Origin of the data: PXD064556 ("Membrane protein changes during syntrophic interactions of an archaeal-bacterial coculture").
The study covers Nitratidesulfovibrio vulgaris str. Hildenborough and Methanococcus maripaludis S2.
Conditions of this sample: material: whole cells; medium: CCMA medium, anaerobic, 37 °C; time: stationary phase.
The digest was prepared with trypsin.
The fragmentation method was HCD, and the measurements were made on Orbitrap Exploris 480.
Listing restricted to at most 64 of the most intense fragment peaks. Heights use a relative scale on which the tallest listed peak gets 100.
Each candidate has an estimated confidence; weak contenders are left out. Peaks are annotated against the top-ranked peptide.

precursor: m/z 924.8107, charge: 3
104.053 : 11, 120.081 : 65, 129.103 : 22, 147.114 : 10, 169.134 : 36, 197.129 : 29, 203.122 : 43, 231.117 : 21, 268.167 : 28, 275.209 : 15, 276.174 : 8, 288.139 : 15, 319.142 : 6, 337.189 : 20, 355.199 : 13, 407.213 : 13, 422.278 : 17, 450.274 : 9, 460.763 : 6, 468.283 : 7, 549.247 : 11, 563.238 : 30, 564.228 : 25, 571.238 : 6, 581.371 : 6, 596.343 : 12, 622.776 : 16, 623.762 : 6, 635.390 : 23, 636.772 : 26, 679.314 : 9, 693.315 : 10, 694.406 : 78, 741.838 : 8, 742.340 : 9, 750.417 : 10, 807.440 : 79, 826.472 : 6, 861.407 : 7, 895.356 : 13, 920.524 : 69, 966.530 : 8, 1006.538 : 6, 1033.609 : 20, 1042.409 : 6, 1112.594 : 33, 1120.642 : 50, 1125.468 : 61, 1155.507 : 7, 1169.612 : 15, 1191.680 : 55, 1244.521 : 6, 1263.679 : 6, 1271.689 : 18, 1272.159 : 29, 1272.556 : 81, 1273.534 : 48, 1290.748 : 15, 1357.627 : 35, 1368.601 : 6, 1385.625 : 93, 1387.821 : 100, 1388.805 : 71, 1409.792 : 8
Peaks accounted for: y_1 +K 147.114 | y_2 +K 275.209 | y_3 +F 422.278 | y_5 +NV 635.390 | y_6 +D 750.417 | y_7 +G 807.440 | y_8 +L 920.524 | y_8++ 460.763 | y_9 +L 1033.609 | y_10 +S 1120.642 | y_11 +A 1191.680 | y_11++ 596.343 | y_12 +V 1290.748 | y_13++ +P 694.406 | y_20++ 1112.594 | y_21++ +N 1169.612 | b_2 +MV 231.117 | b_3 +G 288.139 | b_5 +FN 549.247 | b_10 1125.468 | b_12 +FI 1385.625 | y_1-H2O 129.103 | b_12-NH3 1368.601 | a_2 203.122 | a_12 1357.627 | int. PV-CO 169.134 | int. PV 197.129 | int. PVA 268.167 | int. FK 276.174 | int. GFN 319.142 | int. PVAS 355.199 | int. PVASL 468.283 | int. PVASLL 581.371 | immonium M 104.053 | immonium F 120.081
Interpretation: MVGFNPDNIDFIPVASLLGDNVFKK and a sodium ion in place of a proton (+21.982 Da), position not fixed by the fragments (confidence 90%)
Source protein: Elongation factor 1-alpha (tuf, Q6LXI1)
Measured neutral mass: 2771.410 Da